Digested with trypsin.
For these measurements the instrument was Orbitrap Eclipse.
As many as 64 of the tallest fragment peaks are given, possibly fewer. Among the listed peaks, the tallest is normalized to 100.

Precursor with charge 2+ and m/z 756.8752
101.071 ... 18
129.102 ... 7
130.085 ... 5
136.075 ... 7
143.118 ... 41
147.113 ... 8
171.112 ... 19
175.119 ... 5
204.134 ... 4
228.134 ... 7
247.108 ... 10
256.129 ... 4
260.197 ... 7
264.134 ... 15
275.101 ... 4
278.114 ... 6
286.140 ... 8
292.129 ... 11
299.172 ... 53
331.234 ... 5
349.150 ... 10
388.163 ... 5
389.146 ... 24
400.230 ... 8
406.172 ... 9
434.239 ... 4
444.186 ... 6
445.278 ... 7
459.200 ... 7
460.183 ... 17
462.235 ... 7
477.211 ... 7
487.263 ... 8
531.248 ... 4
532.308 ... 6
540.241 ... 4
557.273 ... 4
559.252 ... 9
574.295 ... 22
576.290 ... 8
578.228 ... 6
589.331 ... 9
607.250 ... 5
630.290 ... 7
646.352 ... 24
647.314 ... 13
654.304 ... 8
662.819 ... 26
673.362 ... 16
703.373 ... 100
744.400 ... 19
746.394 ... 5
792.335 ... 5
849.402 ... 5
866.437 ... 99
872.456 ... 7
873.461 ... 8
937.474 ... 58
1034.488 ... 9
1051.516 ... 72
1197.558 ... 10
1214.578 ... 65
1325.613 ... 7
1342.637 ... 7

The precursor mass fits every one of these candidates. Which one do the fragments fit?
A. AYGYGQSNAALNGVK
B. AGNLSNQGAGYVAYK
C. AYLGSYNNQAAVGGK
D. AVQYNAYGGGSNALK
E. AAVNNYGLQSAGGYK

Option D.

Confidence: firm, 99%
Marked peaks: 147.113 -> y1; 260.197 -> y2; 331.234 -> y3; 445.278 -> y4; 532.308 -> y5; 589.331 -> y6; 646.352 -> y7; 703.373 -> y8; 866.437 -> y9; 937.474 -> y10; 1051.516 -> y11; 1214.578 -> y12; 1342.637 -> y13; 171.112 -> b2; 299.172 -> b3; 462.235 -> b4; 647.314 -> b6; 129.102 -> y1-H2O; 130.085 -> y1-NH3; 1034.488 -> y11-NH3; 1197.558 -> y12-NH3; 1325.613 -> y13-NH3; 662.819 -> y13-H2O(2+); 559.252 -> b5-NH3; 630.290 -> b6-NH3; 143.118 -> a2; 434.239 -> a4; 228.134 -> internal VQ; 264.134 -> internal QY-CO; 278.114 -> internal YN; 292.129 -> internal QY; 349.150 -> internal YNA; 406.172 -> internal QYN; 477.211 -> internal QYNA; 101.071 -> imm(Q); 136.075 -> imm(Y)